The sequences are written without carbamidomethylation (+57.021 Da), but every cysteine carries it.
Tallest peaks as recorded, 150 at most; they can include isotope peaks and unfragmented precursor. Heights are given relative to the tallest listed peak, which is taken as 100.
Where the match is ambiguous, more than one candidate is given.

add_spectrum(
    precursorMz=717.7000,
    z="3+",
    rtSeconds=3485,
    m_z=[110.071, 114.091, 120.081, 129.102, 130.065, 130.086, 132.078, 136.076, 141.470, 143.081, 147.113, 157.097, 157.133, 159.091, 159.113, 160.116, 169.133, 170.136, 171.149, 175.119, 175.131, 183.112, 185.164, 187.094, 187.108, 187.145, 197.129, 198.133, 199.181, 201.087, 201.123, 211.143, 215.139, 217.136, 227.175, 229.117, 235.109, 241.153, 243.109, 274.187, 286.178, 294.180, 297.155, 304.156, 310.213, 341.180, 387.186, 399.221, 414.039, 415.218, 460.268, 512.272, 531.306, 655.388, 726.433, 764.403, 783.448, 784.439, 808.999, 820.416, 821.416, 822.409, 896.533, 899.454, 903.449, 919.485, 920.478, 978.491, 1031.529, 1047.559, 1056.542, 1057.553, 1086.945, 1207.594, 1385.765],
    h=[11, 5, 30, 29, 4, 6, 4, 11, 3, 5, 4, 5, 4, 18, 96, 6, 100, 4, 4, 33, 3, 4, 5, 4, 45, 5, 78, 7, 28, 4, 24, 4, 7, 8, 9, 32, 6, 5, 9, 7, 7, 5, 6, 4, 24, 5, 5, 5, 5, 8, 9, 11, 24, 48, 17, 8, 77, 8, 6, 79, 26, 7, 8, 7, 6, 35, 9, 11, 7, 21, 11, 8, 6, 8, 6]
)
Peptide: PVLSDWHFLHVGTMAWVR (99%)
Formula: C102H147N27O23S; Backbone bonds with an ion: 10 of 17; Source protein: tRNA wybutosine-synthesizing protein 4 (LCMT2, O60294); Residues: 506-523; Taxon: Homo sapiens
Peaks accounted for: imm H 110.071, imm F 120.081, VG-CO internal 129.102, VG internal 157.097, imm W 159.091, a2 169.133, a2 isotope 170.136, y1 175.119, LS-H2O internal 183.112, b2 197.129, b2 isotope 198.133, LS internal 201.123, y2 274.187, b3 310.213, VLSD internal 415.218, y3 460.268, b5 512.272, y4 531.306, y7 820.416, y7 isotope 821.416, y8 919.485, y9 1056.542, y9 isotope 1057.553

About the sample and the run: The origin of the sample is Homo sapiens. Dissociation method: HCD.